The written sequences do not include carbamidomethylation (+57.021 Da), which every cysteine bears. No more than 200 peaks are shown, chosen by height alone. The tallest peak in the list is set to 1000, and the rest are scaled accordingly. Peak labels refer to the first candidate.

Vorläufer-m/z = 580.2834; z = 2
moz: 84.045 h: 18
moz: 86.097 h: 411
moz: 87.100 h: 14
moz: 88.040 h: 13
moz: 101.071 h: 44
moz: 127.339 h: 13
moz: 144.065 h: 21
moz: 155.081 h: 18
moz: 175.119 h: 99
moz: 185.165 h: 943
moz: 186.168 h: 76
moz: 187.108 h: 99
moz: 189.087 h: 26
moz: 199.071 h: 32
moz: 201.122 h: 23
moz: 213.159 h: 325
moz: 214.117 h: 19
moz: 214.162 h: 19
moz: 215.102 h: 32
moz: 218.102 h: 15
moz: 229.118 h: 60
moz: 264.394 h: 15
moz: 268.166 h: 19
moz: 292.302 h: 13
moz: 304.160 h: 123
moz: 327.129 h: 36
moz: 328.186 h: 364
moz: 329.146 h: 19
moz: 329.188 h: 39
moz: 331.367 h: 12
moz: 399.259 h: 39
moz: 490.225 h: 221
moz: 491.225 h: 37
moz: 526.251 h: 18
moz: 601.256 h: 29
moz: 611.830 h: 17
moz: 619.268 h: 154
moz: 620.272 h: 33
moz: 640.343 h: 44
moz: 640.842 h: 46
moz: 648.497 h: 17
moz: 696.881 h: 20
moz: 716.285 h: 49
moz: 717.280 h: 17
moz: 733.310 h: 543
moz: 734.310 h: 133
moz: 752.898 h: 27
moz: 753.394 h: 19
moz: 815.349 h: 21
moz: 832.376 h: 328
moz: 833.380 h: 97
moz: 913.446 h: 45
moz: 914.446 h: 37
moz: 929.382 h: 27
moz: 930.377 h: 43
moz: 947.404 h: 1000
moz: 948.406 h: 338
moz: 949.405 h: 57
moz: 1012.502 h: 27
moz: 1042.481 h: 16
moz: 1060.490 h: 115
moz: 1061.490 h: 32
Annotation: y1 +R = 175.12; y2 +E = 304.16; y4 +GE = 490.23; y5 +E = 619.27; y6 +N = 733.31; y7 +V = 832.38; y8 +D = 947.40; y9 +L = 1060.49; b2 +VL = 213.16; b3 +D = 328.19; y5-H2O = 601.26; y6-NH3 = 716.29; y7-NH3 = 815.35; y8-NH3 = 930.38; y9-H2O = 1042.48; a2 = 185.17; internal DV-CO = 187.11; internal LD-CO = 201.12; internal VN = 214.12; internal DV = 215.10; internal LD = 229.12; internal DVN = 329.15; E-H2O immonium = 84.05; L/I immonium = 86.10; D immonium = 88.04; L/I immonium isotope = 87.10; a2 isotope = 186.17; b2 isotope = 214.16; b3 isotope = 329.19; y4 isotope = 491.23; y5 isotope = 620.27; y6 isotope = 734.31; y7 isotope = 833.38; y8 isotope = 948.41; y8 2nd isotope = 949.41; y9 isotope = 1061.49
Best hit: VLDVNEGEER
Match confidence: 0.99
Molecular formula: C47H78N14O20
Mass error: +0.5 ppm
Intensity explained: 90%
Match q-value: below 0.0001
Protein match: 30S ribosomal protein S1 (rpsA, A0ABN3ZBF6)
Organism: Bacillus atrophaeus

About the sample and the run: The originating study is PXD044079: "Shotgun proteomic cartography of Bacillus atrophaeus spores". This sample is of Bacillus atrophaeus ATCC 9372 origin. The sample: strain: ATCC 9372; material: spores; extract: SDS-PAGE single band, trypsin digest. The peptides come from proteins digested with trypsin. Measurements were performed with Q Exactive HF as the instrument.